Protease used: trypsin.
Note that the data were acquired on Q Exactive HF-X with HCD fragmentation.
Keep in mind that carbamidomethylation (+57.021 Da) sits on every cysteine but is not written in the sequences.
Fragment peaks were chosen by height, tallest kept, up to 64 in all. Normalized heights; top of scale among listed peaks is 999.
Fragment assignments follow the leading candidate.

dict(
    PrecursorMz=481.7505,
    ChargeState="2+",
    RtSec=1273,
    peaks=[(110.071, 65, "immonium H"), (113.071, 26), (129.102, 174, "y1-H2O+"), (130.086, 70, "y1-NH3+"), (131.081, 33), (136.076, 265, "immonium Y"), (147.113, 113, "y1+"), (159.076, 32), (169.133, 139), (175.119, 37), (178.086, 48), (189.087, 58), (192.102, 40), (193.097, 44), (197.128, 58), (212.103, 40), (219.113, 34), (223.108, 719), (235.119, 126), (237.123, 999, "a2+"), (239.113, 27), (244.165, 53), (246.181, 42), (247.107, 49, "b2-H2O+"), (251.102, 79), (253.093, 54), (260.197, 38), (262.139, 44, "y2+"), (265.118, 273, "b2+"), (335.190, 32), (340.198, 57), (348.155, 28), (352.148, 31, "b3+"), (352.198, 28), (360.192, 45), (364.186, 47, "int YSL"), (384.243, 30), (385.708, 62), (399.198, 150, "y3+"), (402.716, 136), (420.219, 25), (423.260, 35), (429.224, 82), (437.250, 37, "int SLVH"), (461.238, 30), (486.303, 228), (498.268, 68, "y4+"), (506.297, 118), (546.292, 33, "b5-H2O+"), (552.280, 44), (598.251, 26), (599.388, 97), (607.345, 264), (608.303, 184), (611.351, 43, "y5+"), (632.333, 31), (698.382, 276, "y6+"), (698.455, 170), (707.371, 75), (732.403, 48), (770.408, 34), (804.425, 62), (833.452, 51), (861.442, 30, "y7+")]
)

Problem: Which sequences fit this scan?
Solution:
1. TYSLVHDK, very strong, 99%

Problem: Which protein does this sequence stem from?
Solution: Transcription elongation factor Eaf N-terminal domain-containing protein (A0A0F7SHJ5), residues 149 to 156.

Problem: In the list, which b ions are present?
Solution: b2 and b3.

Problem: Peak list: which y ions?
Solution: y1, y2, y3, y4, y5, y6 and y7.

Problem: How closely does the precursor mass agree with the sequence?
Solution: The theoretical value, m/z 481.7507, yields a relative error of -0.5 ppm.